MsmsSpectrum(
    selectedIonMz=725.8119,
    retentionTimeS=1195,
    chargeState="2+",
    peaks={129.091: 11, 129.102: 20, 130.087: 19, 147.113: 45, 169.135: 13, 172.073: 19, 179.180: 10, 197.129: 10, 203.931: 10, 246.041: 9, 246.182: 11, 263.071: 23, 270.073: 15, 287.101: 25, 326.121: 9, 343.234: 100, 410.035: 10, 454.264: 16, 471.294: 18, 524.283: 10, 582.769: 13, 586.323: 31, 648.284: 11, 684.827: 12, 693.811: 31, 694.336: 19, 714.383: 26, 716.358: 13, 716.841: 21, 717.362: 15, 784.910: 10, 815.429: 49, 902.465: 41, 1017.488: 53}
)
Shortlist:
  GNDM[Oxidation]DSTQDQPVK: 99%
Formula: C56H91N17O26S
Bonds covered: 11 of 12
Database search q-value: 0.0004
Organism: Rattus norvegicus
Measured neutral mass: 1449.609 Da
Order not shown by the fragments: G1-N2
Interpreted peaks: y1-H2O (129.10), y1-NH3 (130.09), y1 (147.11), internal PV-CO (169.14), b2 (172.07), internal PV (197.13), y2 (246.18), internal DM[Oxidation] (263.07), b3-NH3 (270.07), b3 (287.10), y3 (343.23), y4-NH3 (454.26), y4 (471.29), y10^2 (582.77), y5 (586.32), precursor-CH4SO^2 (693.81), y6 (714.38), y7 (815.43), y8 (902.47), y9 (1017.49)

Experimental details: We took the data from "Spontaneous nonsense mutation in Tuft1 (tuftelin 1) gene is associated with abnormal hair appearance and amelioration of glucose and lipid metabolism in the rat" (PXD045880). The biological source of the sample is Rattus norvegicus. Sample details: strain: BXH6 recombinant inbred; material: liver; genotype: wild type. Peptides were generated by digestion with trypsin. Note that the data were acquired on Orbitrap Exploris 480 with HCD fragmentation.